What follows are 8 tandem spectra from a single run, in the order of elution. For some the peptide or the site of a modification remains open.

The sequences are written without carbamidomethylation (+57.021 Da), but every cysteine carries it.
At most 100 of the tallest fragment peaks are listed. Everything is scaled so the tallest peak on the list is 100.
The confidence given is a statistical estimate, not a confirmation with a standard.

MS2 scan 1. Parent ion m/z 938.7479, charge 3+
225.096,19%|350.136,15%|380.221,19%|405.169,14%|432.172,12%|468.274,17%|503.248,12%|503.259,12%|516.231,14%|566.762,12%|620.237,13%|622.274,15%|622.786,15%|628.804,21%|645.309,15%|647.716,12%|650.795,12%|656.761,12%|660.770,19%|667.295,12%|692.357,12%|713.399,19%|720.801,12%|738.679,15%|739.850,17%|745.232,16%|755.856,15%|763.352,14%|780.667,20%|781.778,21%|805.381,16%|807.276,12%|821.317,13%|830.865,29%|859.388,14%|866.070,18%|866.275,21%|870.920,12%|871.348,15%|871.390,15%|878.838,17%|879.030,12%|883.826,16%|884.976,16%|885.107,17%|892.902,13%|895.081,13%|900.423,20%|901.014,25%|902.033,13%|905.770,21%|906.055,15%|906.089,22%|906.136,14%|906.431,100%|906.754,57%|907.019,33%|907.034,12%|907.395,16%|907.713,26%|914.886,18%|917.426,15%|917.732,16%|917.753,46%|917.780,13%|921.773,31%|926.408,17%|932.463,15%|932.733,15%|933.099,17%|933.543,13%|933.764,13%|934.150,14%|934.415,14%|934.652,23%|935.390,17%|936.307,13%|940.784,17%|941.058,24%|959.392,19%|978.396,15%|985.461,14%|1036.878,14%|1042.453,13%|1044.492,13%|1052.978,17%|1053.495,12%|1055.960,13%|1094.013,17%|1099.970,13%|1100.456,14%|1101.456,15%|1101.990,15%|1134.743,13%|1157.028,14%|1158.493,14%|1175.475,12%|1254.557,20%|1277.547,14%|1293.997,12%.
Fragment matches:
692.357	y5
516.231	y8++
566.762	y9++
830.865	y14++
1099.970	y18++
1277.547	y21++
503.259	b4
622.274	y10-H2O++
1101.456	b19-H2O++
906.089	precursor-H3PO4+++
932.733	precursor-H2O+++
Proposed peptides:
1) LM[Oxidation]ELLNEKS[Phospho]PSSQETHDSPFCLR - 0.75
2) LM[Oxidation]ELLNEKSPSSQETHDS[Phospho]PFCLR - 0.05
3) anything else - 0.20

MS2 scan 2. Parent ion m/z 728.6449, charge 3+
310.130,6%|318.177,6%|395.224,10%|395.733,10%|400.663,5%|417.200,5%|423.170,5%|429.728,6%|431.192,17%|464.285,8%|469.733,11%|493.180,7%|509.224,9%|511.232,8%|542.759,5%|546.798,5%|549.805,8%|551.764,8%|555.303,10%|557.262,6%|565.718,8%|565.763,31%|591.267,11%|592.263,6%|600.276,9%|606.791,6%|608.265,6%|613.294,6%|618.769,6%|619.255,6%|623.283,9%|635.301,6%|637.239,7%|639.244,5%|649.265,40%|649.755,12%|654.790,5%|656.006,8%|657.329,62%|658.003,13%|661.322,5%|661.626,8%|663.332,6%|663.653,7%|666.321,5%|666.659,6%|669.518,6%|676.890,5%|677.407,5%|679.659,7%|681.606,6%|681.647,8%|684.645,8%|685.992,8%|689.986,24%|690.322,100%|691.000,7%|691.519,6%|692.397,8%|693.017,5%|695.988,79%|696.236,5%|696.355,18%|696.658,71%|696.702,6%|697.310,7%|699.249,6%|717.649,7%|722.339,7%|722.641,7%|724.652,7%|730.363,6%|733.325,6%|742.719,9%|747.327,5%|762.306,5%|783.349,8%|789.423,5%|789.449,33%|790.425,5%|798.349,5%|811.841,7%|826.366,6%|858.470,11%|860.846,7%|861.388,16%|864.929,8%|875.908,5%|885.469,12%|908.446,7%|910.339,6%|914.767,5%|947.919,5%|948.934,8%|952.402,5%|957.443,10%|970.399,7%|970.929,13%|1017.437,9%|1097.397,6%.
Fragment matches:
464.285	y4
692.397	y6
789.449	y7
395.224	y7++
618.769	y10++
783.349	y13++
619.255	b5
310.130	b5++
861.388	b7
431.192	b7++
860.846	b14++
858.470	y8-H3PO4
613.294	y11-H3PO4++
1017.437	b9-H3PO4
1097.397	b9-H2O
509.224	b9-H3PO4++
565.763	b10-H3PO4++
649.265	b11-H3PO4++
747.327	b13-H3PO4++
811.841	b14-H3PO4++
695.988	precursor-H3PO4+++
722.641	precursor-H2O+++
Proposed peptides:
1) THDHQLESS[Phospho]LS[Phospho]PVEVFAK - 0.55
2) THDHQLES[Phospho]SLS[Phospho]PVEVFAK - 0.40
Protein: Kinetochore-associated protein DSN1 homolog (DSN1, Q9H410) | Organism: Homo sapiens

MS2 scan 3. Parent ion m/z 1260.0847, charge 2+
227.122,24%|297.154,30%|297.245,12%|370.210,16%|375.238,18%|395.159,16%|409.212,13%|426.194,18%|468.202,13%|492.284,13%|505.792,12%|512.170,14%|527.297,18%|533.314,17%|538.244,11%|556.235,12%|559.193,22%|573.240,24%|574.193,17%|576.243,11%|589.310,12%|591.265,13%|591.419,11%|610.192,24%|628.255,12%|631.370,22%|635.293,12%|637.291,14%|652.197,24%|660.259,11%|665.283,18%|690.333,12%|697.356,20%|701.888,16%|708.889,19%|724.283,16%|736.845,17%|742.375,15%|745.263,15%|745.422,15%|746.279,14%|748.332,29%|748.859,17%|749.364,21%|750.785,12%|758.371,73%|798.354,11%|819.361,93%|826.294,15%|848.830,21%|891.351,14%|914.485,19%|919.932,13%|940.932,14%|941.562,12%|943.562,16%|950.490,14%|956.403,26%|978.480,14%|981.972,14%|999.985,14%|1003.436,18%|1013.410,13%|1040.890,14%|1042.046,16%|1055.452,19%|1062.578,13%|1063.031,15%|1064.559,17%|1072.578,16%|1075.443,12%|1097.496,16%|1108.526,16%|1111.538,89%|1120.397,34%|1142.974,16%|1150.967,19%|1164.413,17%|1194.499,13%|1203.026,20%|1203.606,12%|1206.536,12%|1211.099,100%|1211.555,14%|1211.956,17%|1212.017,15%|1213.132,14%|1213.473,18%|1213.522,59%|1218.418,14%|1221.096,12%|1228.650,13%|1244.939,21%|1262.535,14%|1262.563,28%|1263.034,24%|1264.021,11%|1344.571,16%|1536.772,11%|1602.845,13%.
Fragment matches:
375.238	y3
745.422	y6
941.562	y8
1063.031	y18++
1111.538	y19++
395.159	b4
748.332	b7
819.361	b8
1206.536	y10-NH3
708.889	y13-H3PO4++
748.859	y13-H2O++
749.364	y13-NH3++
1602.845	y14-H3PO4
1062.578	y19-H3PO4++
1211.099	precursor-H3PO4++
574.193	int PPPDS[Phospho]
Proposed peptides:
1) [Gln->pyro-Glu]-QADPQPQAWPPPDS[Phospho]PVRVDTVR - 0.90
Chemical formula: C108H164N31O37P | Protein: KN motif and ankyrin repeat domain-containing protein 2 (KANK2, Q63ZY3) | Organism: Homo sapiens

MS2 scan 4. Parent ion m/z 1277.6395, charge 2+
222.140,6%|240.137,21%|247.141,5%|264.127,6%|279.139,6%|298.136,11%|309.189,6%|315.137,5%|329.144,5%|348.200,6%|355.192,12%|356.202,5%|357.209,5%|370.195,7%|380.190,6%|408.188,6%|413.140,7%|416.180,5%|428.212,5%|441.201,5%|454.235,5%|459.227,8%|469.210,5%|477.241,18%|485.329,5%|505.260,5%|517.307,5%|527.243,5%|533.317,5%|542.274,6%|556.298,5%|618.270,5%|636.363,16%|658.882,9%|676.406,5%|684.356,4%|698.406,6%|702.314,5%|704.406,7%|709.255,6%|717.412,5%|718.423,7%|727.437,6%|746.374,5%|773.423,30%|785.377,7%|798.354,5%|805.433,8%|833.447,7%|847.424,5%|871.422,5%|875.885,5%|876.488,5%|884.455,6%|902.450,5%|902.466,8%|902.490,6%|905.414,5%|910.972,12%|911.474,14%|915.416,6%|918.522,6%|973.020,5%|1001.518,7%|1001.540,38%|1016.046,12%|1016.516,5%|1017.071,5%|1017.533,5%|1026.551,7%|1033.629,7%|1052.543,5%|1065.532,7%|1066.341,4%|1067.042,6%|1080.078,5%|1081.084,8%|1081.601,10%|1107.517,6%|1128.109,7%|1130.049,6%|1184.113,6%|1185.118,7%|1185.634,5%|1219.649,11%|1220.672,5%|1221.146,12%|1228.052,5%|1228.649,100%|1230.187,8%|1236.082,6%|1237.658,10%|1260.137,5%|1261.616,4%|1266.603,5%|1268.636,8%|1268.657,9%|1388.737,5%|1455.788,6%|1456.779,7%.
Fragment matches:
718.423	y6
805.433	y7
918.522	y8
1016.516	y18++
298.136	b3
636.363	b6
773.423	b7
902.466	b8
1001.540	b9
1185.634	b11
1455.788	y14-H3PO4
910.972	y17-H3PO4++
1016.046	y19-H3PO4++
1080.078	y20-H3PO4++
884.455	b8-H2O
1228.649	precursor-H3PO4++
1268.636	precursor-H2O++
348.200	int PLH
380.190	int LHE
477.241	int PLHE
911.474	y17-H3PO4++ isotope
1456.779	y14-H3PO4 isotope
Proposed peptides:
1) APEKPLHEVPSGNS[Phospho]LLSSETILR - 0.50
2) APEKPLHEVPS[Phospho]GNSLLSSETILR - 0.50
Protein: SH3 domain-containing kinase-binding protein 1 (SH3KBP1, Q96B97) | Organism: Homo sapiens

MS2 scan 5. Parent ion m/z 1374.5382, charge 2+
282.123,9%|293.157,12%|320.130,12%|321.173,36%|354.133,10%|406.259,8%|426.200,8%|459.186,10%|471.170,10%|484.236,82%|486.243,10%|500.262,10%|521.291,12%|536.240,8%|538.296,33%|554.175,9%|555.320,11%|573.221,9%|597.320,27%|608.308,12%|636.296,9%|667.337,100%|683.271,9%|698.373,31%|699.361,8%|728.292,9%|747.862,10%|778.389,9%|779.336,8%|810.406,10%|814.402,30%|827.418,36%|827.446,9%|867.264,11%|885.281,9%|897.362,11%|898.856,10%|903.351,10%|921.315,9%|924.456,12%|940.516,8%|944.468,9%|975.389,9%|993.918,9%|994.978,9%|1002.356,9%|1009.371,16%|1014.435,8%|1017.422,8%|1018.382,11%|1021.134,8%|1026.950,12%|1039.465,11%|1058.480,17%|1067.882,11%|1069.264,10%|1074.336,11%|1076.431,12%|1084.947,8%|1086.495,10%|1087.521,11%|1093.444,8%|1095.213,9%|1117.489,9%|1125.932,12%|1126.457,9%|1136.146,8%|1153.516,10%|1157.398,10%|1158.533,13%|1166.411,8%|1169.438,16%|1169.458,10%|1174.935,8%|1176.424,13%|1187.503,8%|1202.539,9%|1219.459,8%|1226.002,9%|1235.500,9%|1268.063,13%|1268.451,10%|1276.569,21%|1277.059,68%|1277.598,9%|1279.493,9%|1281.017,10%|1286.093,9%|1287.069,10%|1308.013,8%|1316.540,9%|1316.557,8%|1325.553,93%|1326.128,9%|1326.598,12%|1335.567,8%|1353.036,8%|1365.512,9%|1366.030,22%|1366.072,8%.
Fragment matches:
321.173	y3
484.236	y4
597.320	y5
698.373	y6
827.418	y7
538.296	b5
667.337	b6
814.402	b7
924.456	b8-H2O
1039.465	b9-H2O
1067.882	b17-NH3++
1325.553	precursor-H3PO4++
1365.512	precursor-H2O++
1366.030	precursor-NH3++
Proposed peptides:
1) SLLSHEFQDET[Phospho]DT[Phospho]EEETLYSSK - 0.90
Chemical formula: C110H168N26O52P2 | Protein: Carboxypeptidase D (CPD, O75976) | Organism: Homo sapiens

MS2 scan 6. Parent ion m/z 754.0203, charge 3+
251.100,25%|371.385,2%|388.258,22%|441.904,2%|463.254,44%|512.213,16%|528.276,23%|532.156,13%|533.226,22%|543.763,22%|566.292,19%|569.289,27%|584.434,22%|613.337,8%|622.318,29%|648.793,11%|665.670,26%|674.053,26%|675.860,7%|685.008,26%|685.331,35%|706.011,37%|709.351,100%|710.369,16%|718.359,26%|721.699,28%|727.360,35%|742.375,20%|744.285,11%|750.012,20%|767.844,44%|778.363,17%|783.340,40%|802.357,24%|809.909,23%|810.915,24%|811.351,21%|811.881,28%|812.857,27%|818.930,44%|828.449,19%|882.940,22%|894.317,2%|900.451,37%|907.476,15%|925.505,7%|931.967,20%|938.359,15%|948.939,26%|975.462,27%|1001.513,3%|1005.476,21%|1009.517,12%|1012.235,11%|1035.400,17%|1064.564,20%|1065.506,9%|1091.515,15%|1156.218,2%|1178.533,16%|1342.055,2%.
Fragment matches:
388.258	y3
1091.515	y10
1178.533	y11
948.939	y18++
1005.476	y19++
251.100	b2
727.360	b6
907.476	y9-NH3
718.359	y15-H3PO4++
802.357	y16-NH3++
622.318	b5-H2O
709.351	b6-H2O
Proposed peptides:
1) SYLYLSPSGNSS[Phospho]PPGSPTLQK - 0.60
2) SYLYLSPSGNSSPPGS[Phospho]PTLQK - 0.25
3) anything else - 0.15
Protein: Tumor protein D52 (TPD52, P55327) | Organism: Homo sapiens

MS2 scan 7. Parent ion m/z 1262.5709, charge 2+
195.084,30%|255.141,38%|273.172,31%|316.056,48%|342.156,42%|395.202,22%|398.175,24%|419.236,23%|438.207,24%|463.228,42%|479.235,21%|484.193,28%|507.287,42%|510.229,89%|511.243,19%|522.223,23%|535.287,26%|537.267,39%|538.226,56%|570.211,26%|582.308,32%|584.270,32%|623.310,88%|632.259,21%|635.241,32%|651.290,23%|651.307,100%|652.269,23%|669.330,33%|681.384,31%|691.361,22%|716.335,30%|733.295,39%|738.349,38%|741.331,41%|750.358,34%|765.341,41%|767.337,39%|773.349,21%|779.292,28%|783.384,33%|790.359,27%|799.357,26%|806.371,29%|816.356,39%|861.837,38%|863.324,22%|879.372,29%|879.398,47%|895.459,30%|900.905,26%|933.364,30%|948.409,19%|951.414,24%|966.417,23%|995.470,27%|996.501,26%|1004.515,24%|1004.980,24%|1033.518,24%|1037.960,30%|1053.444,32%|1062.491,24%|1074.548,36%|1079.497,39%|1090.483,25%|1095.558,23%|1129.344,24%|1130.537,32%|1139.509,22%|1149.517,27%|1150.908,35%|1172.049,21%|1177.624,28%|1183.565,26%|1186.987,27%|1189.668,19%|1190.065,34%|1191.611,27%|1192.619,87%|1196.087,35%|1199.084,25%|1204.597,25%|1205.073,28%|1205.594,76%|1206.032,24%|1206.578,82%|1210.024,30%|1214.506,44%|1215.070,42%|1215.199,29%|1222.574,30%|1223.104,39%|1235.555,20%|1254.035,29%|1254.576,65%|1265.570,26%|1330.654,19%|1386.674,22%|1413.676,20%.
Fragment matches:
419.236	y3
582.308	y4
681.384	y5
1191.611	y10
1062.491	y18++
1206.032	y21++
538.226	b5
651.307	b6
765.341	b7
879.398	b8
966.417	b9
1079.497	b10
1053.444	b19++
255.141	y2-NH3
1139.509	y20-H2O++
948.409	b9-H2O
1149.517	b11-NH3
1235.555	b12-H3PO4
716.335	b14-H3PO4++
510.229	a5
623.310	a6
Proposed peptides:
1) LDDGHLNNSLSS[Phospho]PVQADVYFPR - 0.75
2) LDDGHLNNSLS[Phospho]SPVQADVYFPR - 0.20
Protein: Galectin-related protein (LGALSL, Q3ZCW2) | Organism: Homo sapiens

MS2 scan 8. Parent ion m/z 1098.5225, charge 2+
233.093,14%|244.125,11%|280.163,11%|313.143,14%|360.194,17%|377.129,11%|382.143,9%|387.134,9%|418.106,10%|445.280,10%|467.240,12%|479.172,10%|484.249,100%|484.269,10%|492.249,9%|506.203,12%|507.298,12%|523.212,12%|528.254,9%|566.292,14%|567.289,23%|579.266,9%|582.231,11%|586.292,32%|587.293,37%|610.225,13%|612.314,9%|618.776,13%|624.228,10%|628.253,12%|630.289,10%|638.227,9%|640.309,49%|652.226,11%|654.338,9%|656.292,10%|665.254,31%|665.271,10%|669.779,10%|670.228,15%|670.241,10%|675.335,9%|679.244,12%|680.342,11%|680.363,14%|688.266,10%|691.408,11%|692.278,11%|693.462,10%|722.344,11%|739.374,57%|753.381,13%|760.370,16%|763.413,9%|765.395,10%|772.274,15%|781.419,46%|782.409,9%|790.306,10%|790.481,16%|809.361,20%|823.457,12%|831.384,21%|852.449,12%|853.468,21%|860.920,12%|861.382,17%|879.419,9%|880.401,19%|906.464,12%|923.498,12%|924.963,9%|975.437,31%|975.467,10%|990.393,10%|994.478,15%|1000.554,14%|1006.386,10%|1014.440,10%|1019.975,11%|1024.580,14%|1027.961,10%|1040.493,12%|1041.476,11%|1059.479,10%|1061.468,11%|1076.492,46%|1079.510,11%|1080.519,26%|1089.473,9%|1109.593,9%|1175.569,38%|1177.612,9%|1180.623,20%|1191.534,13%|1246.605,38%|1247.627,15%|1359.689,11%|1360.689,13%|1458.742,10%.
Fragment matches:
360.194	y3
586.292	y5
760.370	y7
831.384	y8
975.437	y10
1076.492	y11
1175.569	y12
1246.605	y13
1359.689	y14
680.342	y14++
1458.742	y15
233.093	b2
610.225	b5
656.292	y6-NH3
1059.479	y11-NH3
579.266	y12-H2O++
640.309	b6-H3PO4
739.374	b7-H3PO4
852.449	b8-H3PO4
923.498	b9-H3PO4
1180.623	b12-H3PO4
582.231	a5
1360.689	y14 isotope
Proposed peptides:
1) TMS[Phospho]PIQVLAVTGSASSPEQGR - 0.90
2) T[Phospho]MSPIQVLAVTGSASSPEQGR - 0.05
Chemical formula: C88H151N26O35PS | Protein: Filamin A-interacting protein 1-like (FILIP1L, Q4L180) | Organism: Homo sapiens

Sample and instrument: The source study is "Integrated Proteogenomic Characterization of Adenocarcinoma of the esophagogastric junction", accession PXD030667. Material from Homo sapiens was analysed. Proteins were proteolysed with trypsin. Spectrometer: autoflex.